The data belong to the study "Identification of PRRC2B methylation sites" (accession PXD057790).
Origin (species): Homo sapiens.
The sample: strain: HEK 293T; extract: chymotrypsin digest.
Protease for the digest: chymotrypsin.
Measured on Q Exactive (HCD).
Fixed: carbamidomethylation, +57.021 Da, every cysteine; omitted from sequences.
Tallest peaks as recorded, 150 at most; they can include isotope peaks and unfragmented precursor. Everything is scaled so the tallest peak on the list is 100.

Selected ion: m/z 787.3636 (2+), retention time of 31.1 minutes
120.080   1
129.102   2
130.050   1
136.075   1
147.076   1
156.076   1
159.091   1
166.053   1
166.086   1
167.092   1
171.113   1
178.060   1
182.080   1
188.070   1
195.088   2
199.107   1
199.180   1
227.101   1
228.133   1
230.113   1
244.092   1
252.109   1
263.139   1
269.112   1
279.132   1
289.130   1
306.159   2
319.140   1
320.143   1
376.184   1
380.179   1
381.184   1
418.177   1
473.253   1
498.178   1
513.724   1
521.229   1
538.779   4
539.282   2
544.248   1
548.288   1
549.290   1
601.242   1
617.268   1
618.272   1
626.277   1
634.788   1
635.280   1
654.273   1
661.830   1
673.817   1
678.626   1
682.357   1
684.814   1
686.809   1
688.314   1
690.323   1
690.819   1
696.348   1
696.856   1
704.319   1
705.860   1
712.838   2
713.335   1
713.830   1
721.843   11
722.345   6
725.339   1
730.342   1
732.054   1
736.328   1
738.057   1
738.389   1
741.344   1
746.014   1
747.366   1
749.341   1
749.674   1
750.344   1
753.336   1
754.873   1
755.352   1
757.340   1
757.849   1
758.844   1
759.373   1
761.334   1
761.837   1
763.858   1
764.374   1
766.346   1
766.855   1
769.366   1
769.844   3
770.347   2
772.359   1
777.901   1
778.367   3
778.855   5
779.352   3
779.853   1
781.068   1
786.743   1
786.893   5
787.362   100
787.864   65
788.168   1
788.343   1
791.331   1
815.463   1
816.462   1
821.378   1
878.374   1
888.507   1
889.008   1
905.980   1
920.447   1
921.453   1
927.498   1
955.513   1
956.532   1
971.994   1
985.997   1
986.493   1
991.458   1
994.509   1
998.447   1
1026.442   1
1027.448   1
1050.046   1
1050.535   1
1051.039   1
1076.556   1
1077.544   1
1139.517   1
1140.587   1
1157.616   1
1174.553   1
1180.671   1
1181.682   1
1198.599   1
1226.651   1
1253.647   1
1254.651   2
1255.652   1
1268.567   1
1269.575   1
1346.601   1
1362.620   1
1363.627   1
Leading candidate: GHGMDRVGSEIERM [99%]
Chemical formula: C62H104N22O22S2; Calculated mass: 1572.7137 Da; Intensity explained: 75%; Cleavages seen: 9 of 13; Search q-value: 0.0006; From protein: Heterogeneous nuclear ribonucleoprotein M (HNRNPM, P52272); Taxon: Homo sapiens; Cleavage: one end was not made by the enzyme
Ion assignments: a(2)+ 167.092 | b(2)+ 195.088 | b(3)+ 252.109 | y(2)-NH3+ 289.130 | y(2)+ 306.159 | y(3)-NH3+ 418.177 | b(5)+ 498.178 | b(10)++ 513.724 | y(9)++ 538.779 | y(9)++ 13C 539.282 | y(4)+ 548.288 | y(4)+ 13C 549.290 | b(12)-NH3++ 626.277 | b(12)++ 634.788 | b(6)+ 654.273 | y(12)++ 690.323 | y(12)++ 13C 690.819 | b(13)-NH3++ 704.319 | b(13)++ 712.838 | b(13)++ 13C 713.335 | prec-H2O++ 778.367 | prec-NH3++ 778.855 | prec-NH3++ 13C 779.352 | prec-NH3++ 13C2 779.853 | prec++ 787.362 | prec++ 13C 787.864 | y(7)+ 821.378 | y(8)+ 920.447 | y(8)+ 13C 921.453 | a(10)+ 998.447 | b(10)+ 1026.442 | b(10)+ 13C 1027.448 | y(9)+ 1076.556 | b(11)+ 1139.517 | y(10)-NH3+ 1174.553 | b(12)+ 1268.567 | b(12)+ 13C 1269.575 | y(12)-NH3+ 1362.620 | y(12)-NH3+ 13C 1363.627